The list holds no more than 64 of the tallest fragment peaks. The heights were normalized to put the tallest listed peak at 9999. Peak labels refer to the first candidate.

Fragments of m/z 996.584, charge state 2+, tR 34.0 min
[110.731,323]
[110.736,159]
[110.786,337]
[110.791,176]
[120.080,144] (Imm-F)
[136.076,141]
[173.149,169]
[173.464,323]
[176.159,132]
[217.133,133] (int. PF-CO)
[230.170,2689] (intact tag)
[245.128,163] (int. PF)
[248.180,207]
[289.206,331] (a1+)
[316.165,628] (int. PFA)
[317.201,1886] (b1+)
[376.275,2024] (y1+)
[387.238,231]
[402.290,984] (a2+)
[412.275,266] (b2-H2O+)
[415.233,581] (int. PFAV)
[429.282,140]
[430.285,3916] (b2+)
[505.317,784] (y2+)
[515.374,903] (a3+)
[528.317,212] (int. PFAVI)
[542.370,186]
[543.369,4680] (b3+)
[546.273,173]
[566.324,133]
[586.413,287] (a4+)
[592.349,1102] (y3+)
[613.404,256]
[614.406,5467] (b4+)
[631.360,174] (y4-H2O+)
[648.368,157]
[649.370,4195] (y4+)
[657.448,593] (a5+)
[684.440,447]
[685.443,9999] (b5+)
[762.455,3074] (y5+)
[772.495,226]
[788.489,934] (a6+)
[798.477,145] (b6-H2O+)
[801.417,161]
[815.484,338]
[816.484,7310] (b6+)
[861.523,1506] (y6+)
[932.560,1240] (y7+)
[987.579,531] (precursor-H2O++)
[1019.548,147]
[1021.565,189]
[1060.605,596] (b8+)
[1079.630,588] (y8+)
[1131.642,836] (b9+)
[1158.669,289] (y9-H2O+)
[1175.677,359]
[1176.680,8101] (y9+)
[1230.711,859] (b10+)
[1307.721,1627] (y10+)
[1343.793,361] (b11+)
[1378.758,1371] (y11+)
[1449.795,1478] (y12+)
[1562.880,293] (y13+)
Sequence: [+229.1629]-SLIAAMPFAVIGSEK[+229.1629] (prob. 99%)
Modified residues: a TMT 6/10/11-plex tag on the N-terminus and a TMT 6/10/11-plex tag on K15; Molecular formula: C86[13C]8H156N18[15N]2O24S; Monoisotopic mass: 1991.1531 Da; Intensity explained: 93%; Cleavages seen: 14 of 14; From protein: Putative GTP binding protein (CTHT_0061230, G0SF92); Protein positions: 223-237; Species: Chaetomium thermophilum

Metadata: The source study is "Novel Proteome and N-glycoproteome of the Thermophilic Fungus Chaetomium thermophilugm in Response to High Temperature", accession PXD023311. The biological source of the sample is Thermochaetoides thermophila. Sample details: strain: CGMCC 3.17990; material: mycelium; medium: CCM medium; time: 3 days growth; temperature: 30, 50 and 55 °C mixed in one TMT set; fraction: 9. Digestion: trypsin. The measurements used Q Exactive Plus as the mass spectrometer and HCD for fragmentation.